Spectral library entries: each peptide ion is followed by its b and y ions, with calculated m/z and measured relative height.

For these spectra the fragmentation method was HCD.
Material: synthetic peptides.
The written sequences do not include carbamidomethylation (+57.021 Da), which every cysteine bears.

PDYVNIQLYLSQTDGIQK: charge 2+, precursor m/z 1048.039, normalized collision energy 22
(147.113 0.057) y_1
(213.087 0.048) b_2
(275.171 0.175) y_2
(376.150 0.276) b_3
(445.277 0.233) y_4
(475.219 0.342) b_4
(560.304 0.074) y_5
(589.262 0.316) b_5
(661.352 0.183) y_6
(702.346 0.650) b_6
(789.410 0.223) y_7
(830.404 0.414) b_7
(876.442 0.714) y_8
(941.999 0.150) y_16^2
(943.488 0.448) b_8
(989.526 0.664) y_9
(1106.552 0.384) b_9
(1152.589 0.905) y_10
(1219.636 0.337) b_10
(1265.674 0.649) y_11
(1306.668 0.071) b_11
(1393.732 1.000) y_12
(1506.816 0.248) y_13
(1620.859 0.417) y_14
(1650.801 0.140) b_14
(1719.928 0.072) y_15
(1820.906 0.134) b_16

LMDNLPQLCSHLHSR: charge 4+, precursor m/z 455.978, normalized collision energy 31
(175.119 0.087) y_1
(245.132 0.184) b_2
(262.151 0.136) y_2
(325.180 0.041) y_5^2
(360.159 0.078) b_3
(368.696 0.120) y_6^2
(399.210 0.336) y_3
(412.208 0.436) y_10^3
(448.711 0.276) y_7^2
(449.903 0.025) y_11^3
(474.202 0.420) b_4
(505.253 0.536) y_8^2
(512.294 0.237) y_4
(569.283 0.236) y_9^2
(587.286 0.209) b_5
(617.809 1.000) y_10^2
(649.353 0.119) y_5
(736.385 0.248) y_6
(896.416 0.240) y_7
(1009.500 0.226) y_8

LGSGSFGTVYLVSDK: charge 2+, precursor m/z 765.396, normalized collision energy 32
(147.113 0.161) y_1
(171.113 0.350) b_2
(258.145 0.140) b_3
(262.140 0.177) y_2
(315.166 0.057) b_4
(349.172 0.941) y_3
(402.198 0.063) b_5
(412.232 0.007) y_7^2
(448.240 0.558) y_4
(549.267 0.035) b_6
(561.324 0.385) y_5
(564.800 0.014) y_10^2
(606.288 0.015) b_7
(608.316 0.005) y_11^2
(680.343 0.006) y_13^2
(707.336 0.015) b_8
(724.388 0.624) y_6
(806.404 0.022) b_9
(823.456 0.274) y_7
(924.504 0.270) y_8
(969.468 0.034) b_10
(981.525 1.000) y_9
(1082.552 0.014) b_11
(1128.594 0.502) y_10
(1181.620 0.005) b_12
(1215.626 0.193) y_11
(1272.647 0.182) y_12
(1359.679 0.091) y_13
(1416.701 0.151) y_14